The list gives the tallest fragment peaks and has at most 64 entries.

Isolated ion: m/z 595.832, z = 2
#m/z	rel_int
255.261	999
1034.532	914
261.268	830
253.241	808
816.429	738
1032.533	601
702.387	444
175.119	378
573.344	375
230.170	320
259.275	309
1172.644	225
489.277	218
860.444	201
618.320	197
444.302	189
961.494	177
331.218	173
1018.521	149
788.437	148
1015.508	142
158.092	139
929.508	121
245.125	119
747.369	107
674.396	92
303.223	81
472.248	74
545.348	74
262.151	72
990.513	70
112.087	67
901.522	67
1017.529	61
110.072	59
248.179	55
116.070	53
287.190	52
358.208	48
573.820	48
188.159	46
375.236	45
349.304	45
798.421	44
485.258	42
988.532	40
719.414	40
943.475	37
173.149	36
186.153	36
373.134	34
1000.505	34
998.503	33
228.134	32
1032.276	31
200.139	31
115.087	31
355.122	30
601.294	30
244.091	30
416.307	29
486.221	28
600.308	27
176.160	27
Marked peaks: 175.119 y1 +R, 262.151 y2 +S, 375.236 y3 +L, 489.277 y4 +N, 618.320 y5 +E, 747.369 y6 +E, 860.444 y7 +L, 331.218 b1 +[TMT6plex]-T, 444.302 b2 +L, 573.344 b3 +E, 702.387 b4 +E, 816.429 b5 +N, 929.508 b6 +L, 158.092 y1-NH3, 245.125 y2-NH3, 358.208 y3-NH3, 472.248 y4-NH3, 600.308 y5-H2O, 601.294 y5-NH3, 798.421 b5-H2O, 303.223 a1, 416.307 a2, 545.348 a3, 674.396 a4, 788.437 a5, 901.522 a6, 355.122 int. EEN-H2O, 373.134 int. EEN, 486.221 int. LEEN, 112.087 immonium R-NH3, 230.170 cleaved tag
First choice: [TMT6plex]-TLEENLSR
Confidence: high
Modified residues: a TMT 6/10/11-plex tag on the N-terminus
Cleavages seen: 7 of 7
Protein match: Laminin subunit alpha-1 (Lama1, P19137)
Observed mass: 1189.649 Da

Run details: Species sampled: Mus musculus. The study asks how the Mediator kinases CDK8 and CDK19 control intestinal secretory cell differentiation. Mouse small intestinal organoids lacking both kinases were compared with wild-type organoids by phospho-proteomics, and Mediator and SWI/SNF interactors were identified by immunoprecipitation (MED1, MED12, ARID1A, IgG controls). The one deposited run is a TMT-multiplexed mix of conditions. Organoids lysed in NTEN buffer with protease/phosphatase inhibitors; immunoprecipitation with MED1, MED12, ARID1A or IgG on Protein A/G Dynabeads; TMT isobaric labelling; MS2 acquisition on Orbitrap Exploris 480. Experimental condition: material: small intestinal organoids. Proteolytic enzyme: trypsin. Instrument of acquisition: Orbitrap Exploris 480.